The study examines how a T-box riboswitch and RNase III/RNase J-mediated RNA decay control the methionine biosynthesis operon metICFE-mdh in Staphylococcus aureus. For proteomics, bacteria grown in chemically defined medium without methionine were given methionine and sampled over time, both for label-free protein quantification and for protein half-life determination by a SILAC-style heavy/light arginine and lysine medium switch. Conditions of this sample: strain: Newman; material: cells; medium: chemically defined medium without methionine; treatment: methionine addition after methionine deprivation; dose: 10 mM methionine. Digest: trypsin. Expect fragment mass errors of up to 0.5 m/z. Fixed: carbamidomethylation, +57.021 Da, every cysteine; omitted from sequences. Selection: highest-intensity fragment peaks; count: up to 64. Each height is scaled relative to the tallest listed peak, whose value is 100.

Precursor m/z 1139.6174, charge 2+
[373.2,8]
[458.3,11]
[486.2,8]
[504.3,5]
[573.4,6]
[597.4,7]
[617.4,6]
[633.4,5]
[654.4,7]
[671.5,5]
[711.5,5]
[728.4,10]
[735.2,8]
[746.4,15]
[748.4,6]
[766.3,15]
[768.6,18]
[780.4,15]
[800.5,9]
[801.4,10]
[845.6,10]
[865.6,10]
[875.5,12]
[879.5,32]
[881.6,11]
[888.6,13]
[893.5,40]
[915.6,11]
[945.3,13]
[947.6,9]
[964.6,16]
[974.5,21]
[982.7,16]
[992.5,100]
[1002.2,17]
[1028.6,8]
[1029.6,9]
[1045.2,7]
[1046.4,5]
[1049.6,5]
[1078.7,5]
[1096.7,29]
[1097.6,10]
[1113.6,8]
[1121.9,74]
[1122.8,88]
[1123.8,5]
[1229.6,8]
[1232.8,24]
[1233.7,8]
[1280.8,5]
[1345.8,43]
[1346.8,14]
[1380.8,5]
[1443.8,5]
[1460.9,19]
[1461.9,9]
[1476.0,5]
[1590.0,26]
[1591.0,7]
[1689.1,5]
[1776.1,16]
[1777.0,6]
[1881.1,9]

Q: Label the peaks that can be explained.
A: 597.4 (y5), 711.5 (y6), 768.6 (y7), 881.6 (y8), 982.7 (y9), 1096.7 (y10), 1232.8 (y11), 1345.8 (y12), 1460.9 (y13), 1590.0 (y14), 1689.1 (y15), 1776.1 (y16), 888.6 (y16++), 945.3 (y17++), 1002.2 (y18++), 964.6 (y9-H2O), 1078.7 (y10-H2O), 1443.8 (y13-NH3), 879.5 (y16-H2O++), 373.2 (b3-NH3), 486.2 (b4-NH3), 573.4 (b5-NH3), 671.5 (b6-H2O), 800.5 (b7-H2O), 801.4 (b7-NH3), 915.6 (b8-H2O), 1028.6 (b9-H2O), 1029.6 (b9-NH3), 1380.8 (b12-NH3), 1097.6 (y10 isotope), 1233.7 (y11 isotope), 1346.8 (y12 isotope), 1461.9 (y13 isotope), 1591.0 (y14 isotope), 1777.0 (y16 isotope)

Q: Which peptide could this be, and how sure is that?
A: QFNISVEDIK(+8.01)NTLGNTDIIK(+8.01)
Probability correct: 0.99
Other candidates: nothing close

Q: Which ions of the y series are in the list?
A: y5, y6, y7, y8, y9, y10, y11, y12, y13, y14, y15, y16, y17 and y18.

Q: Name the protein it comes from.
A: Trigger factor (tig, A6QHK9), residues 389 to 408.

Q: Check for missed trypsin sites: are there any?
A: No, none.

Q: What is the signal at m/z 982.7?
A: m/z 982.7, ion y9, the last 9 residues (TLGNTDIIK), charge 1+.